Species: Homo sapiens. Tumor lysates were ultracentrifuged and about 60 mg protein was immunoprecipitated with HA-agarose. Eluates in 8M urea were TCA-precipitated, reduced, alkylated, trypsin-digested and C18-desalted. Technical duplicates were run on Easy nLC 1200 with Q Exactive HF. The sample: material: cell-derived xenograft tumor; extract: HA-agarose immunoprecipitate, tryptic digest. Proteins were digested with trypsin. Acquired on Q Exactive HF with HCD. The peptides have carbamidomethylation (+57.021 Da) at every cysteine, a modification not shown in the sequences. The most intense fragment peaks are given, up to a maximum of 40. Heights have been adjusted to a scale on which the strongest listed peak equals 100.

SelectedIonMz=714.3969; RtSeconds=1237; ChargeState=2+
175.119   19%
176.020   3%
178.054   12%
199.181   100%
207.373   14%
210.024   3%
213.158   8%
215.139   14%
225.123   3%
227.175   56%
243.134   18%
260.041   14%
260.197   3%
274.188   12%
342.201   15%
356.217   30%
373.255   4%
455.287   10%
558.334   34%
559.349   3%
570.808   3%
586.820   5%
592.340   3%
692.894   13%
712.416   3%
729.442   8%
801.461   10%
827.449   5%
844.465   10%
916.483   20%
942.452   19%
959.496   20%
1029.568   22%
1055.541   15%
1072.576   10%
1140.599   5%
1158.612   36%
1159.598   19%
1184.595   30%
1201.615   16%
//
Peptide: IIELDDK(carb)GQVVR, probability 0.90
Modifications: carbamylation on K7; Theoretical neutral mass: 1426.7780 Da; Intensity explained: 66%; From protein: Gamma-butyrobetaine dioxygenase (BBOX1, O75936); Order not shown by the fragments: G8-Q9
Identified fragments:
- a2, 199.181
- b2, 227.175
- y5, 558.334
- b3, 356.217
- y10-NH3, 1184.595
- y8, 959.496
- y1, 175.119
- y8-NH3, 942.452
- int IE, 243.134
- y10, 1201.615
- b9, 1055.541
- int IE-CO, 215.139
- y2, 274.188
- y9, 1072.576
- y7, 844.465
- y6, 729.442
- y7-NH3, 827.449
- y3, 373.255
- y6-NH3, 712.416
- int IE-H2O, 225.123